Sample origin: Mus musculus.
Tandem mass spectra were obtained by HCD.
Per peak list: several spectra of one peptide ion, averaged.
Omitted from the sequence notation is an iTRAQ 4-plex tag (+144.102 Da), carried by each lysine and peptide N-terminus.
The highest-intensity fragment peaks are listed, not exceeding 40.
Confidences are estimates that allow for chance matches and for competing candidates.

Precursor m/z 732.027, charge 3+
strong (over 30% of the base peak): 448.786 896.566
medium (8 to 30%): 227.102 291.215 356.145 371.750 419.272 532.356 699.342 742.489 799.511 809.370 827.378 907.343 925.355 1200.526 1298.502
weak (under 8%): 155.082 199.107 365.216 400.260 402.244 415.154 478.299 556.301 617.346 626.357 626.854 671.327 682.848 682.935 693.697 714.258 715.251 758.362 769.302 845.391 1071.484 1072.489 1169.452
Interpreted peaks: 291.215 y1 +K, 419.272 y2 +Q, 532.356 y3 +L, 742.489 y5 +PL, 371.750 y5++, 799.511 y6 +G, 400.260 y6++, 896.566 y7 +P, 448.786 y7++, 626.357 y10++ +PEE, 769.302 b5, 1169.452 b9, 1298.502 b10 +E, 402.244 y2-NH3, 617.346 y10-H2O++, 556.301 b4-H3PO4, 671.327 b5-H3PO4, 758.362 b6-H3PO4, 845.391 b7-H3PO4, 925.355 b7-H2O, 1071.484 b9-H3PO4, 1200.526 b10-H3PO4, 155.082 int(PG), 199.107 int(PE-CO), 227.102 int(PE), 356.145 int(PEE), 365.216 int(PGPL), 478.299 int(PGPLL), 626.854 y10++ isotope, 1072.489 b9-H3PO4 isotope
Sequences that fit:
* GVS(ph)WDSSPEEPGPLLQK	0.98
Modified residues: phosphorylation on S3 | Chemical formula: C89[13C]6H149N22[15N]2O33P | Calculated mass: 2193.0599 Da | Intensity explained: 83% | Species: Mus musculus